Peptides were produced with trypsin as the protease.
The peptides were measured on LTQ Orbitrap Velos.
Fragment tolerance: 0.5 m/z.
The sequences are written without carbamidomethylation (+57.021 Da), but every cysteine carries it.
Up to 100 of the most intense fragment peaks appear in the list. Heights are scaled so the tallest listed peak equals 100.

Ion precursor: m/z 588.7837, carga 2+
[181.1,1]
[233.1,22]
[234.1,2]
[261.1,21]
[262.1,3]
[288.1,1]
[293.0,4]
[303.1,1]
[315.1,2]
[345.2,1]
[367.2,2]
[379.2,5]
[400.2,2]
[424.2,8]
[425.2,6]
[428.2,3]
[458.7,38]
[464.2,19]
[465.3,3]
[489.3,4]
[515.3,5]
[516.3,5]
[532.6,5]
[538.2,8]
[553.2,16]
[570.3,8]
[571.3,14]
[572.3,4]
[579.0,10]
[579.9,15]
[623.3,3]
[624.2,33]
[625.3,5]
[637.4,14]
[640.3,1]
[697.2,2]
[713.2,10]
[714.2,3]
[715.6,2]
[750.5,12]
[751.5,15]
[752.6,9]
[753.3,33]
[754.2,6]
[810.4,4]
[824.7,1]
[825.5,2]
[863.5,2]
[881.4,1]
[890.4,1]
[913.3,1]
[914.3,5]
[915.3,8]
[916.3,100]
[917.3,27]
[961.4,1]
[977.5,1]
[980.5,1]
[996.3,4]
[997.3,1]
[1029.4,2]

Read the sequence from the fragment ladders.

Converting the precursor at m/z 588.7837 (2+) to neutral mass gives 1175.553 Da.

y series, reading in from the C-terminus, initial value water plus a proton (19.018):
y? 181.1: +162.1 = an unresolved gap
y? 367.2: +186.1 = W
y? 464.2: +97.0 = P
y? 624.2: +160.0 = C(+57.02)
y? 753.3: +129.1 = E
y? 916.3: +163.0 = Y
y? 1029.4: +113.1 = L/I
MH+ exceeds the last y ion by 147.2, corresponding to F

The b ladder begins at 1.007 (a proton) and is read from the N-terminus:
b2 261.1: +260.1 = maybe E + M, or F + L/I, or L/I + M(+15.99), or P + Y; order not shown
b3 424.2: +163.1 = Y
b4 553.2: +129.0 = E
b5 713.2: +160.0 = C(+57.02)
b6 810.4: +97.2 = P
b7 996.3: +185.9 = W
The last b ion falls 162.2 short of MH+ minus water, which corresponds to an unresolved gap

Together the steps give FLYECPW<gap 162.1>, with each open stretch written as its mass. Each L may be isoleucine.

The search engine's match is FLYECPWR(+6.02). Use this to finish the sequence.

162.1: R(+6.02), 162.121 by calculation
Peptide mass: 1175.553 Da (calculated).

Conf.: high, 99%
Explained peaks: 181.1 y1 | 233.1 a2 | 261.1 b2 | 367.2 y2 | 424.2 b3 | 458.7 y6++ | 464.2 y3 | 465.3 y3 M+1 | 515.3 y7++ | 553.2 b4 | 579.9 prec-H2O++ | 624.2 y4 | 625.3 y4 M+1 | 713.2 b5 | 714.2 b5 M+1 | 753.3 y5 | 754.2 y5 M+1 | 810.4 b6 | 916.3 y6 | 917.3 y6 M+1 | 996.3 b7 | 997.3 b7 M+1 | 1029.4 y7